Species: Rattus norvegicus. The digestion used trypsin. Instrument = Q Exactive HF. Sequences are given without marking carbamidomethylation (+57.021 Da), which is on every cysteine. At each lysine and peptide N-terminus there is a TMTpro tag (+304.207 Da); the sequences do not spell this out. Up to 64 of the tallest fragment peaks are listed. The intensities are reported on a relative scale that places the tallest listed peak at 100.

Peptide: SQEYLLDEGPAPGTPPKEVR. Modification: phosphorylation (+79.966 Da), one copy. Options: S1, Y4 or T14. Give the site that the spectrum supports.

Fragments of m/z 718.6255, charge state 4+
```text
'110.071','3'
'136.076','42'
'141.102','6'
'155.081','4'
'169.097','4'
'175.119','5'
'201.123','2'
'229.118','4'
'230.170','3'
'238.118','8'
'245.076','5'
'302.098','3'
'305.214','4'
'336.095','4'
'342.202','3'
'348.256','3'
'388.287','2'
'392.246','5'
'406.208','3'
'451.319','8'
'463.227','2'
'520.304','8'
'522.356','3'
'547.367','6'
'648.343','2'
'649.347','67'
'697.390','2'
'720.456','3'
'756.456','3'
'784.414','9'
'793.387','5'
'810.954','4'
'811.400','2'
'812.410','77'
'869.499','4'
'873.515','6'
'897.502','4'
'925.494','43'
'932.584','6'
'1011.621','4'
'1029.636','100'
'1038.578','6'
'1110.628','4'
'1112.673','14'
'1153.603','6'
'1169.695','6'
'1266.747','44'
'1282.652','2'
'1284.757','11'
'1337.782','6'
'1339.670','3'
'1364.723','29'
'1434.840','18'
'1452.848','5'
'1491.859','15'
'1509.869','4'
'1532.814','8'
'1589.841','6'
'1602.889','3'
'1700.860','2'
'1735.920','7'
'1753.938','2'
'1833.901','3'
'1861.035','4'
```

The site turns out to be T14: SQEYLLDEGPAPGT[Phospho]PPKEVR. The observation of b4 at 812.410, y9 at 1364.723 and y11 at 1532.814 is consistent with T14 and inconsistent with Y4. The signal assigned to b3 at 649.347, b4 at 812.410 and y9 at 1364.723 is compatible with T14 and not with S1.

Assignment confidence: almost certain
Interpreted peaks: y1 (175.119); y5 (932.584); y6 (1029.636); y9 (1364.723); y11 (1532.814); y12 (1589.841); y14 (1833.901); b1 (392.246); b2 (520.304); b3 (649.347); b4 (812.410); b5 (925.494); b6 (1038.578); b7 (1153.603); b8 (1282.652); b9 (1339.670); y6-H2O (1011.621); y7-H3PO4 (1112.673); y8-H3PO4 (1169.695); y9-H3PO4 (1266.747); y10-H3PO4 (1337.782); y11-H3PO4 (1434.840); y12-H3PO4 (1491.859); y13-H2O (1700.860); y13-H3PO4++ (810.954); y14-H3PO4 (1735.920); a4 (784.414); a5 (897.502); PA-CO internal (141.102); GP internal (155.081); PA internal (169.097); LD-CO internal (201.123); LD internal (229.118); DE internal (245.076); DEG internal (302.098); PGT[Phospho] internal (336.095); LLD internal (342.202); PPKE internal (756.456); immonium Y (136.076); whole tag (305.214)